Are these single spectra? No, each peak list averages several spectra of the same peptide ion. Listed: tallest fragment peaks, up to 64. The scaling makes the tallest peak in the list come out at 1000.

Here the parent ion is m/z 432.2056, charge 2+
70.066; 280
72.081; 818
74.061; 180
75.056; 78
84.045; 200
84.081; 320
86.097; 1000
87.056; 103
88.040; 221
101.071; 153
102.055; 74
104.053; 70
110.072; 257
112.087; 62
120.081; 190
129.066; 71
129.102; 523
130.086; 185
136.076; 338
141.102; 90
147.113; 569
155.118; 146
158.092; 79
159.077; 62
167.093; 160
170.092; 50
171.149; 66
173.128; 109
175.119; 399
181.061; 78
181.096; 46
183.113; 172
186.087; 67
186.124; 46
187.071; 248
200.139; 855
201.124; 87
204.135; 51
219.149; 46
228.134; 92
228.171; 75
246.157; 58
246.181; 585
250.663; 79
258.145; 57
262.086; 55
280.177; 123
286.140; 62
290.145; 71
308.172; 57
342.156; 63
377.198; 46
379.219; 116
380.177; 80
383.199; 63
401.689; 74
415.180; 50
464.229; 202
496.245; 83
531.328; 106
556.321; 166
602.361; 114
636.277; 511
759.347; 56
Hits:
* NIGDSMAR, probability 0.99
Modified residues: none
Formula: C33H58N12O13S
Monoisotopic mass: 862.3967 Da
Bond coverage: 5 of 7
Stretches of unproven order: N1-I2, G3-D4
What each peak is:
70.066; 280 unknown
72.081; 818 unknown
74.061; 180 unknown
75.056; 78 unknown
84.045; 200 unknown
84.081; 320 unknown
86.097; 1000 immonium L/I
87.056; 103 a1
88.040; 221 immonium D
101.071; 153 unknown
102.055; 74 unknown
104.053; 70 immonium M
110.072; 257 unknown
112.087; 62 immonium R-NH3
120.081; 190 unknown
129.066; 71 unknown
129.102; 523 unknown
130.086; 185 unknown
136.076; 338 unknown
141.102; 90 unknown
147.113; 569 unknown
155.118; 146 unknown
158.092; 79 y1-NH3
159.077; 62 unknown
167.093; 160 unknown
170.092; 50 unknown
171.149; 66 unknown
173.128; 109 unknown
175.119; 399 y1
181.061; 78 unknown
181.096; 46 unknown
183.113; 172 unknown
186.087; 67 unknown
186.124; 46 unknown
187.071; 248 unknown
200.139; 855 a2
201.124; 87 unknown
204.135; 51 unknown
219.149; 46 unknown
228.134; 92 b2
228.171; 75 unknown
246.157; 58 y2
246.181; 585 unknown
250.663; 79 unknown
258.145; 57 unknown
262.086; 55 unknown
280.177; 123 unknown
286.140; 62 IGD internal
290.145; 71 unknown
308.172; 57 unknown
342.156; 63 unknown
377.198; 46 y3
379.219; 116 unknown
380.177; 80 unknown
383.199; 63 unknown
401.689; 74 unknown
415.180; 50 unknown
464.229; 202 y4
496.245; 83 unknown
531.328; 106 unknown
556.321; 166 unknown
602.361; 114 unknown
636.277; 511 y6
759.347; 56 unknown

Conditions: The sample was prepared from Escherichia coli. Fragmentation used: HCD.